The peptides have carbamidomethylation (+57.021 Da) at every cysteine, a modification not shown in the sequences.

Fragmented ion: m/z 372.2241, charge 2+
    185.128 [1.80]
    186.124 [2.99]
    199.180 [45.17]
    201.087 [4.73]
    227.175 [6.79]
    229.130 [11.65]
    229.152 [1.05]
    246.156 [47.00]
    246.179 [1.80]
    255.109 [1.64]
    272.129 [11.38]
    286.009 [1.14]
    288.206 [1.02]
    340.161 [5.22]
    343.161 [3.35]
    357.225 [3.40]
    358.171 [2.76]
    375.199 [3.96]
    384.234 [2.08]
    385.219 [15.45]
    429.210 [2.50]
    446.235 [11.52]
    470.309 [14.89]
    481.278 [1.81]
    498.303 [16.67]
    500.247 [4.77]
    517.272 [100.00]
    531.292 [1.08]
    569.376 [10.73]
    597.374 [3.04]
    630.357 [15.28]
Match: LIAAEAR
Assignment confidence: 0.98
Modified residues: none; Molecular formula: C32H58N10O10; Matched intensity: 73%; Cleavages seen: 5 of 6; Observed mass: 742.434 Da
Fragment ions: 246.156 [y2] | 375.199 [y3] | 446.235 [y4] | 517.272 [y5] | 630.357 [y6] | 227.175 [b2] | 229.130 [y2-NH3] | 358.171 [y3-NH3] | 429.210 [y4-NH3] | 500.247 [y5-NH3] | 199.180 [a2] | 185.128 [internal-IA] | 201.087 [internal-AE] | 343.161 [internal-AAEA]

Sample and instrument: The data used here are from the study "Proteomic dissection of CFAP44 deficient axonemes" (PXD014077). Sample: Leishmania mexicana MHOM/GT/2001/U1103. Conditions of this sample: strain: MHOM/GT/2001/U1103 Cas9 T7; material: flagellar skeletons (axonemes) of promastigotes; genotype: parental (Cas9 T7); extract: detergent- and salt-insoluble flagellar skeleton fraction. Proteolytic enzyme: trypsin. Instrument = Q Exactive; fragmentation = HCD.